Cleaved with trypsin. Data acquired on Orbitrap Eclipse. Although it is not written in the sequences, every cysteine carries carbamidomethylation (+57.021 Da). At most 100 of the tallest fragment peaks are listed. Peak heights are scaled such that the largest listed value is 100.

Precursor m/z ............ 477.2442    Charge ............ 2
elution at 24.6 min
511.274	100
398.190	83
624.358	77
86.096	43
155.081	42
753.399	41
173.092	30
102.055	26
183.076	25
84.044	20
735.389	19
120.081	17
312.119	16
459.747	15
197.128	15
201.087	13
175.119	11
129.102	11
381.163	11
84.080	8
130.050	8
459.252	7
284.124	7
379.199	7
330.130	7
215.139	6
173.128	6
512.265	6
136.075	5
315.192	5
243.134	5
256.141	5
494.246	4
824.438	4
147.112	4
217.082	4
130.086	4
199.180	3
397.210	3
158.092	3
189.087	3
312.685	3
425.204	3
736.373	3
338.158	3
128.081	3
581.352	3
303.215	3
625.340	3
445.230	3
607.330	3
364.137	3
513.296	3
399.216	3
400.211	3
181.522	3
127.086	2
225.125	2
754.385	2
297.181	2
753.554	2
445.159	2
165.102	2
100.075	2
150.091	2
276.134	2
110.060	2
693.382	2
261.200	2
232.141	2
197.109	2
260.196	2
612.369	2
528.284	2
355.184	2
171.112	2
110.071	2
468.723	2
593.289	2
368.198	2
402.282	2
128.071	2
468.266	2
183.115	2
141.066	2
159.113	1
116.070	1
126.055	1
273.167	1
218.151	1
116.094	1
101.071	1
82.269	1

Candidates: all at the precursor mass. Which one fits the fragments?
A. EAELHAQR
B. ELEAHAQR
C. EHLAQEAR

EAELHAQR, listed as A. Ion matches (b and y): 9 for A, 5 for B and 2 for C.

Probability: 0.99
Identified fragments: 175.119 -> y1, 511.274 -> y4, 256.141 -> y4 2+, 624.358 -> y5, 312.685 -> y5 2+, 753.399 -> y6, 824.438 -> y7, 201.087 -> b2, 330.130 -> b3, 158.092 -> y1-NH3, 494.246 -> y4-NH3, 607.330 -> y5-NH3, 735.389 -> y6-H2O, 736.373 -> y6-NH3, 368.198 -> y6-H2O 2+, 183.076 -> b2-H2O, 312.119 -> b3-H2O, 425.204 -> b4-H2O, 102.055 -> a1, 173.092 -> a2, 215.139 -> int(EL-CO), 225.125 -> int(EL-H2O), 243.134 -> int(EL), 84.044 -> imm. E-H2O, 86.096 -> imm. L/I, 101.071 -> imm. Q, 110.071 -> imm. H